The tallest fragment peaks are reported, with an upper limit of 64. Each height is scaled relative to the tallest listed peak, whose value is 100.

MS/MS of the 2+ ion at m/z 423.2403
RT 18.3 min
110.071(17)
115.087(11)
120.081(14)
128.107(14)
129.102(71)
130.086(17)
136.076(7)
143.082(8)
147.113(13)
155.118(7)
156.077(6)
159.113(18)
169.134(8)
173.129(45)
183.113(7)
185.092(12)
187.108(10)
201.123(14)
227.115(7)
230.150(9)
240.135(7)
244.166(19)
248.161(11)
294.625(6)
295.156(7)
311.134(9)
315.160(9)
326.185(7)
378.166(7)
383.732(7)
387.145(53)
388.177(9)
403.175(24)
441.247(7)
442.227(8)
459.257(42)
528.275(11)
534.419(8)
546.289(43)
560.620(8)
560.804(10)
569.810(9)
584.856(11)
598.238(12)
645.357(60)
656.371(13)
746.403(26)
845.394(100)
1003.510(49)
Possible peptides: {"VTVSGGTPK": "very strong, 99%"}
Modified residues: none | Formula: C36H64N10O13 | Backbone bonds with an ion: 6 of 8 | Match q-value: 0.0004 | Organism: Homo sapiens | Measured neutral mass: 844.466 Da
Assigned peaks:
110.071(17) [?]
115.087(11) [?]
120.081(14) [?]
128.107(14) [?]
129.102(71) [y1-H2O]
130.086(17) [y1-NH3]
136.076(7) [?]
143.082(8) [?]
147.113(13) [y1]
155.118(7) [?]
156.077(6) [?]
159.113(18) [?]
169.134(8) [?]
173.129(45) [a2]
183.113(7) [b2-H2O]
185.092(12) [?]
187.108(10) [?]
201.123(14) [b2]
227.115(7) [?]
230.150(9) [?]
240.135(7) [?]
244.166(19) [y2]
248.161(11) [?]
294.625(6) [?]
295.156(7) [?]
311.134(9) [?]
315.160(9) [?]
326.185(7) [?]
378.166(7) [?]
383.732(7) [?]
387.145(53) [?]
388.177(9) [?]
403.175(24) [?]
441.247(7) [y5-H2O]
442.227(8) [y5-NH3]
459.257(42) [y5]
528.275(11) [y6-H2O]
534.419(8) [?]
546.289(43) [y6]
560.620(8) [?]
560.804(10) [?]
569.810(9) [?]
584.856(11) [?]
598.238(12) [?]
645.357(60) [y7]
656.371(13) [?]
746.403(26) [y8]
845.394(100) [?]
1003.510(49) [?]

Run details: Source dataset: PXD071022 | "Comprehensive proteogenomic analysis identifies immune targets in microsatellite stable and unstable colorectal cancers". The specimen is from Homo sapiens. A protease was not used on the sample before the peptides were measured. Spectra from Orbitrap Ascend.